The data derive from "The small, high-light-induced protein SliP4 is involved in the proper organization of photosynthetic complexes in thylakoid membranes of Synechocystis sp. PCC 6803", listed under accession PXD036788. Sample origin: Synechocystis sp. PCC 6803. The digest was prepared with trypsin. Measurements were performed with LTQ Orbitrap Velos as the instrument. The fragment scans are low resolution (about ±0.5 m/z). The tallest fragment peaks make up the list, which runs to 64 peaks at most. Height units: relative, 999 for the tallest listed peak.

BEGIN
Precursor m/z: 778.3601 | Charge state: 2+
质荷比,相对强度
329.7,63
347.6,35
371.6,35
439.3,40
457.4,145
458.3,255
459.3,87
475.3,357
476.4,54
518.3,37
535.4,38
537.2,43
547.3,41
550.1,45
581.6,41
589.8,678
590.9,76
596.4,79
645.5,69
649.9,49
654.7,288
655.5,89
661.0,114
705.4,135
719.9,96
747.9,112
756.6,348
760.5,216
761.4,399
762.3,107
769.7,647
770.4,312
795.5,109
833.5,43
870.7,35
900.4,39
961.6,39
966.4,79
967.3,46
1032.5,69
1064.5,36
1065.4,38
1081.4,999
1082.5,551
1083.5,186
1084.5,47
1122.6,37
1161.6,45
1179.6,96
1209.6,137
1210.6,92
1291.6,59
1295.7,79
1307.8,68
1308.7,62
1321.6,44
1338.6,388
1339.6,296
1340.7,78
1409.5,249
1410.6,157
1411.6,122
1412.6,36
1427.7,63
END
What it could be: {"TFEGGFRGNDQEAK": "99%"}
Modified residues: none
Calculated monoisotopic mass: 1554.7063 Da
Precursor mass error: -0.4 ppm
Explained intensity: 68%
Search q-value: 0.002
Species: Synechocystis sp.
Measured neutral mass: 1554.706 Da
Peptide ends: one end was not made by the enzyme
Explained peaks:
475.3	y4
761.4	y7
589.8	y11(2+)
1307.8	y12
654.7	y12(2+)
795.5	b7
966.4	b9
1081.4	b10
1209.6	b11
1338.6	b12
1409.5	b13
705.4	b13(2+)
457.4	y4-H2O
458.3	y4-NH3
900.4	y8-NH3
1161.6	y11-NH3
1321.6	b12-NH3
769.7	precursor-H2O(2+)
459.3	y4-NH3 13C
476.4	y4 13C
762.3	y7 13C
967.3	b9 13C
1082.5	b10 13C
1210.6	b11 13C
1308.7	y12 13C
1339.6	b12 13C
1410.6	b13 13C